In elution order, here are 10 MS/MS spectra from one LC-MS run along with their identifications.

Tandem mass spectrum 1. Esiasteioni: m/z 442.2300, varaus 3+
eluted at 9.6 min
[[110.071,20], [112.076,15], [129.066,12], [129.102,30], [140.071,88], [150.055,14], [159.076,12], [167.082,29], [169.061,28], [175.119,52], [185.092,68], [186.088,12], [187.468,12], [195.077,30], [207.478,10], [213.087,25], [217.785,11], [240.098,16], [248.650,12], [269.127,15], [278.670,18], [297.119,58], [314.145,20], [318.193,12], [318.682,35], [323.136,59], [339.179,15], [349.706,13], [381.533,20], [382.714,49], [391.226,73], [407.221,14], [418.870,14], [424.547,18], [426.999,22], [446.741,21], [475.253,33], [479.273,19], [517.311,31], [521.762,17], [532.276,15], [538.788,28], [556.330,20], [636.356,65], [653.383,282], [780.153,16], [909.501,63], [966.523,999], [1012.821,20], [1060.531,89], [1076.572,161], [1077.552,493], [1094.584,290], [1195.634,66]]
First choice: ETQGQQPPQRR (near certain)
Assignments: 175.119 (y1), 556.330 (y4), 278.670 (y4^2), 653.383 (y5), 391.226 (y6^2), 909.501 (y7), 966.523 (y8), 1094.584 (y9), 1195.634 (y10), 636.356 (y5-NH3), 318.682 (y5-NH3^2), 382.714 (y6-NH3^2), 446.741 (y7-NH3^2), 475.253 (y8-NH3^2), 1077.552 (y9-NH3), 213.087 (b2-H2O), 186.088 (int QG), 314.145 (int QGQ), 479.273 (int PPQR)

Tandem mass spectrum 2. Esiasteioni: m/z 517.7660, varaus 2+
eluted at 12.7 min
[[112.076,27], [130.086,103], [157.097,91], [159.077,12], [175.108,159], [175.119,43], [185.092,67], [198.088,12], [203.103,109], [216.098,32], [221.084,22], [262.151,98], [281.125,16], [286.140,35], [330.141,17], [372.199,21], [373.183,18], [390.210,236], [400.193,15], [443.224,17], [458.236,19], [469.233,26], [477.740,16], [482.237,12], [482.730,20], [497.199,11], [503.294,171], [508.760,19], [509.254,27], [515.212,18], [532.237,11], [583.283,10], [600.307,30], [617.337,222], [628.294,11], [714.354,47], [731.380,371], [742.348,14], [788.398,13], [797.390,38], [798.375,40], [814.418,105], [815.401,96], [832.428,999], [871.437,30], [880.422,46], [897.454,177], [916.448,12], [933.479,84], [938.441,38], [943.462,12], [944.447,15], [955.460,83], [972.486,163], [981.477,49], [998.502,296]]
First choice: TTTNNIQSR (near certain)
Assignments: 175.119 (y1), 262.151 (y2), 390.210 (y3), 503.294 (y4), 617.337 (y5), 731.380 (y6), 832.428 (y7), 933.479 (y8), 203.103 (b2), 532.237 (b5), 372.199 (y3-H2O), 373.183 (y3-NH3), 600.307 (y5-NH3), 714.354 (y6-NH3), 814.418 (y7-H2O), 815.401 (y7-NH3), 916.448 (y8-NH3), 458.236 (y8-H2O^2), 185.092 (b2-H2O), 286.140 (b3-H2O), 515.212 (b5-NH3), 628.294 (b6-NH3), 175.108 (a2), 508.760 (parent-H2O^2), 509.254 (parent-NH3^2), 198.088 (int TN-H2O), 216.098 (int TN), 330.141 (int TNN), 443.224 (int TNNI)

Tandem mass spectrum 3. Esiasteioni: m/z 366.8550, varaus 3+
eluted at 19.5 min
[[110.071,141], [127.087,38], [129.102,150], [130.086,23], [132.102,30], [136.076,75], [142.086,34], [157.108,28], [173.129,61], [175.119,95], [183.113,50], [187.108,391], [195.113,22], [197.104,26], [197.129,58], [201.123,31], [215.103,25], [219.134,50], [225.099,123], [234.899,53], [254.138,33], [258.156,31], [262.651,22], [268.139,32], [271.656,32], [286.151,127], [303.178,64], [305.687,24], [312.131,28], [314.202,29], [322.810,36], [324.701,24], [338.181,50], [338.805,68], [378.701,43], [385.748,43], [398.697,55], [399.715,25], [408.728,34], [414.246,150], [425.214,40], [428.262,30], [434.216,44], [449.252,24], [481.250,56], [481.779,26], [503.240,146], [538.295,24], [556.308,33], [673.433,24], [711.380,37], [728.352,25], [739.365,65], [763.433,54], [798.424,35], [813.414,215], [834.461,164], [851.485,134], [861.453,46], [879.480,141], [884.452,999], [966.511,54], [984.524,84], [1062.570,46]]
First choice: DVAGPRPCQR (near certain)
Assignments: 175.119 (y1), 303.178 (y2), 503.240 (y4), 378.701 (y6^2), 813.414 (y7), 884.452 (y8), 215.103 (b2), 398.697 (b8^2), 157.108 (y1-H2O), 286.151 (y2-NH3), 739.365 (y6-NH3), 434.216 (y8-NH3^2), 338.181 (b7-H2O^2), 187.108 (a2)
Likely co-fragmented peptide: REKQLSHSL, charge 3, m/z 366.54; its peaks: 132.102 (y1), 219.134 (y2), 414.246 (b3), 556.308 (y5), 879.480 (b7), 966.511 (b8)

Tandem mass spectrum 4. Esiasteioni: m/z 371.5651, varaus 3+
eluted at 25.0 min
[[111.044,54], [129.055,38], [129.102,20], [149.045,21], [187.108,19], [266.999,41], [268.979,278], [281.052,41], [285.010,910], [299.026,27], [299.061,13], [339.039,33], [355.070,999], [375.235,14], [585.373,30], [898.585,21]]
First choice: DVKGKPLISR (very likely)
Assignments: 375.235 (y3), 585.373 (y5), 898.585 (y8), 187.108 (a2)

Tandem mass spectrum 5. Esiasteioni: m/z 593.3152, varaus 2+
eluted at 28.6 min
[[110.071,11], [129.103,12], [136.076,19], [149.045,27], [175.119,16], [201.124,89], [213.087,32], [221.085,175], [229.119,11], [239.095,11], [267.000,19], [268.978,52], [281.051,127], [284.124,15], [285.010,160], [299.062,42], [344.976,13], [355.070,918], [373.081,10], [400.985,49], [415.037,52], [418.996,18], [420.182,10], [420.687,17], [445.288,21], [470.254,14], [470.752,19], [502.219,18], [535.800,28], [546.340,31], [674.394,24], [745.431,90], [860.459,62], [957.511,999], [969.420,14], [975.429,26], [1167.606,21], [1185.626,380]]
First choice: DLPDAQTAAKR (near certain)
Assignments: 175.119 (y1), 445.288 (y4), 546.340 (y5), 674.394 (y6), 745.431 (y7), 860.459 (y8), 957.511 (y9), 535.800 (y10^2), 229.119 (b2), 470.254 (y9-H2O^2), 201.124 (a2), 1185.626 (parent), 284.124 (int PDA)

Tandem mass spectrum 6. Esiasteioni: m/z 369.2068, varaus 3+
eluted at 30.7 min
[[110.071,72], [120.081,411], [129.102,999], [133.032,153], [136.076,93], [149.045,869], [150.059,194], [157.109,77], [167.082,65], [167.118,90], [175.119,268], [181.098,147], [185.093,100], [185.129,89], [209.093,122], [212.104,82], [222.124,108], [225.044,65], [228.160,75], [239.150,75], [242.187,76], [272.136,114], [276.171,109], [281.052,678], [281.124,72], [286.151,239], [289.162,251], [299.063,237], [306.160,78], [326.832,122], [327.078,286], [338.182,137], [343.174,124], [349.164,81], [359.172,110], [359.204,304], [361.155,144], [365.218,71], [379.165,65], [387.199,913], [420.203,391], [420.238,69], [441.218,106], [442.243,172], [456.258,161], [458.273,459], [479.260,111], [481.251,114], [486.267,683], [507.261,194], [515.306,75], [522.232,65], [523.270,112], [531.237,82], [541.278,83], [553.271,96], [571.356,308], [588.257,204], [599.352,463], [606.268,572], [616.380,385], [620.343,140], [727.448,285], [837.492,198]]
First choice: RETVIKQTM (near certain)
Assignments: 150.059 (y1), 379.165 (y3), 507.261 (y4), 620.343 (y5), 286.151 (b2), 387.199 (b3), 486.267 (b4), 599.352 (b5), 727.448 (b6), 361.155 (y3-H2O), 837.492 (b7-H2O), 359.204 (a3), 458.273 (a4), 571.356 (a5)

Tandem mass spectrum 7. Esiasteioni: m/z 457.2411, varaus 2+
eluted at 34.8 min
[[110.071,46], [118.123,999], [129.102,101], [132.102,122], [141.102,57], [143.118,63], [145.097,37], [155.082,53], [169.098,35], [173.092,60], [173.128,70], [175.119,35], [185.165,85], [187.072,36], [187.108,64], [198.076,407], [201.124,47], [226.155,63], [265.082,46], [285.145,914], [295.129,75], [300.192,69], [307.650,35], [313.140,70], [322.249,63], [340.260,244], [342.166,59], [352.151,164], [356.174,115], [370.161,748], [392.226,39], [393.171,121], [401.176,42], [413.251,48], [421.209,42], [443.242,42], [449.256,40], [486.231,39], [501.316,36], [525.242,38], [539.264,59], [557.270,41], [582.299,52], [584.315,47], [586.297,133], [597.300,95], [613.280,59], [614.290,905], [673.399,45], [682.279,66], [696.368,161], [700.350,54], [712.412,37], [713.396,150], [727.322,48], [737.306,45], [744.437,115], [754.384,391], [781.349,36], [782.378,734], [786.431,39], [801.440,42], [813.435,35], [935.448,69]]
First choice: AEGREAPAL (very likely)
Assignments: 132.102 (y1), 300.192 (y3), 713.396 (y7), 614.290 (b6), 307.650 (b6^2), 356.174 (b7^2), 782.378 (b8), 696.368 (y7-NH3), 525.242 (b5-H2O), 173.092 (a2), 586.297 (a6), 754.384 (a8)

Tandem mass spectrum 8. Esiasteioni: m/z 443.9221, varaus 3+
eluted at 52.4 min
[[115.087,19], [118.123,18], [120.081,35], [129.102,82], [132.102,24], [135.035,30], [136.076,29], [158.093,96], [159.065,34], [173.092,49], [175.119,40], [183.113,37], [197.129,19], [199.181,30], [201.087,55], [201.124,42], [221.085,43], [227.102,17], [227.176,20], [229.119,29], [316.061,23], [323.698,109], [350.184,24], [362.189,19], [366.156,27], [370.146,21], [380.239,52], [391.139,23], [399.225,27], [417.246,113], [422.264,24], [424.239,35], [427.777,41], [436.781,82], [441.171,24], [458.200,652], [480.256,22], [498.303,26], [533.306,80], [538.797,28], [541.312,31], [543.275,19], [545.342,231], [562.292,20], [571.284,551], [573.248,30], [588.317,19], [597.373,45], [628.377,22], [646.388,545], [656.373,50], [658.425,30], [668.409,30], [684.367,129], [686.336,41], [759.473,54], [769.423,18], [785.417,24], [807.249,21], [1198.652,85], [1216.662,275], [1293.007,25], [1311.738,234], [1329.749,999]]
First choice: REGDLLTKERL (near certain)
Assignments: 132.102 (y1), 417.246 (y3), 545.342 (y4), 646.388 (y5), 323.698 (y5^2), 759.473 (y6), 380.239 (y6^2), 436.781 (y7^2), 458.200 (b4), 571.284 (b5), 684.367 (b6), 785.417 (b7), 1198.652 (b10), 628.377 (y5-H2O), 427.777 (y7-H2O^2), 441.171 (b4-NH3), 656.373 (a6), 1329.749 (parent), 199.181 (int LL-CO), 201.124 (int DL-CO), 227.176 (int LL), 229.119 (int DL), 399.225 (int GDLL)

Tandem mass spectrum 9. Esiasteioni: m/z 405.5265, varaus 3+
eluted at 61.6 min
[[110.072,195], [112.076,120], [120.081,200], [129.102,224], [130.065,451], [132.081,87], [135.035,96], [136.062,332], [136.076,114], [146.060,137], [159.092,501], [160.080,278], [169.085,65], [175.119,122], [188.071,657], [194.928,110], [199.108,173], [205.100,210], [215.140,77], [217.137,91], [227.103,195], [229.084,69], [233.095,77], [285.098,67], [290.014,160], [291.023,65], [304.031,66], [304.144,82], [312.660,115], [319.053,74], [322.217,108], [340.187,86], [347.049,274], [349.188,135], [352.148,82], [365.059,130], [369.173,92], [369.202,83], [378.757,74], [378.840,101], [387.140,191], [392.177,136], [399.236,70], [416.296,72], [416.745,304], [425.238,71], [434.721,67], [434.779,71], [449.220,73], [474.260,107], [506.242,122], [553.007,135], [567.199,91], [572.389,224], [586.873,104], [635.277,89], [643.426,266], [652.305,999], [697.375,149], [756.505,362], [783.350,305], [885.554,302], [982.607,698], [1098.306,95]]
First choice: KEQEHMINW (very likely)
Assignments: 205.100 (y1), 652.305 (b5), 783.350 (b6), 392.177 (b6^2), 369.173 (b3-NH3), 635.277 (b5-NH3), 110.072 (Imm-H), 159.092 (Imm-W)

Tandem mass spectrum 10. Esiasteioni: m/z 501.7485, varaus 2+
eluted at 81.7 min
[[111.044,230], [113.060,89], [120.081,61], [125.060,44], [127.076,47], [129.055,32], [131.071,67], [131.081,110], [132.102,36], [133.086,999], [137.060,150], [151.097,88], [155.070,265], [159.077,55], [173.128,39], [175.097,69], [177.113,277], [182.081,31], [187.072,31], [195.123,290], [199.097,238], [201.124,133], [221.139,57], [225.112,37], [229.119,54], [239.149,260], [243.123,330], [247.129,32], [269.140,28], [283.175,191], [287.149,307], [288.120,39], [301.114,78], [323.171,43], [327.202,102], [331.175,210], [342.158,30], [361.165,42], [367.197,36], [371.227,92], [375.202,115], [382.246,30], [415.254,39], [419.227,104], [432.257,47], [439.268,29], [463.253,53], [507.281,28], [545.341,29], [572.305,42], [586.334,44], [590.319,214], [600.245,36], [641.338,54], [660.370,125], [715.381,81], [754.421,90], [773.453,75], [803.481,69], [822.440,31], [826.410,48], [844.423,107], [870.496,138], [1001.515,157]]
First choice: SAEEFGHLL (very likely)
Assignments: 132.102 (y1), 382.246 (y3), 439.268 (y4), 586.334 (y5), 715.381 (y6), 844.423 (y7), 159.077 (b2), 288.120 (b3), 826.410 (y7-H2O), 131.081 (a2), 120.081 (Imm-F)

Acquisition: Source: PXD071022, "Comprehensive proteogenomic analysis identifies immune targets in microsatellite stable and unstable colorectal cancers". The origin of the sample is Homo sapiens. Conditions of this sample: material: primary tumor tissue (colon); clinical group: colorectal adenocarcinoma; extract: HLA class I peptides (W6/32 immunoprecipitation). The peptides were measured without protease digestion. These spectra were measured on Orbitrap Ascend.